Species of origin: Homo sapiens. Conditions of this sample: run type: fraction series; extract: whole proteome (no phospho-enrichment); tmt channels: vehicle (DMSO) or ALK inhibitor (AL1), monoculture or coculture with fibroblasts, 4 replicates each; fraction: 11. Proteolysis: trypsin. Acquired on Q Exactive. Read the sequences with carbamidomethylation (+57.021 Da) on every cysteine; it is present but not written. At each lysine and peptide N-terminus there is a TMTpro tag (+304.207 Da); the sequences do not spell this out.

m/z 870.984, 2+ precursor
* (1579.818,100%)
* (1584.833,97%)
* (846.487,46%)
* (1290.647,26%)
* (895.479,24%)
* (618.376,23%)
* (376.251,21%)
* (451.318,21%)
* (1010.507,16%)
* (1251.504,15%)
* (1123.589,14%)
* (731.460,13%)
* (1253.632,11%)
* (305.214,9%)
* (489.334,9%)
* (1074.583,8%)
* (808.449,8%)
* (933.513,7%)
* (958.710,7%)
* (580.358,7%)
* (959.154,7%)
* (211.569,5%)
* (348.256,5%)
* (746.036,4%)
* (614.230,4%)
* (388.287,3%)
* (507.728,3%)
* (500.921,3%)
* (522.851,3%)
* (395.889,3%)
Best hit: ALELDSNNEK, probability 99%
Elemental formula: C62[13C]14H127N15[15N]4O26
Intensity explained: 48%
Bond coverage: 8 of 9
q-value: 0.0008
Protein: Peptidyl-prolyl cis-trans isomerase FKBP4 (FKBP4, Q02790)
Position in protein: 345-354
Organism: Homo sapiens
Interpreted peaks:
846.487 → b(5)
1290.647 → b(9)
895.479 → y(5)
618.376 → b(3)
376.251 → b(1)
451.318 → y(1)
1010.507 → y(6)
1123.589 → y(7)
731.460 → b(4)
305.214 → whole tag
489.334 → b(2)
808.449 → y(4)
933.513 → b(6)
580.358 → y(2)
348.256 → a(1)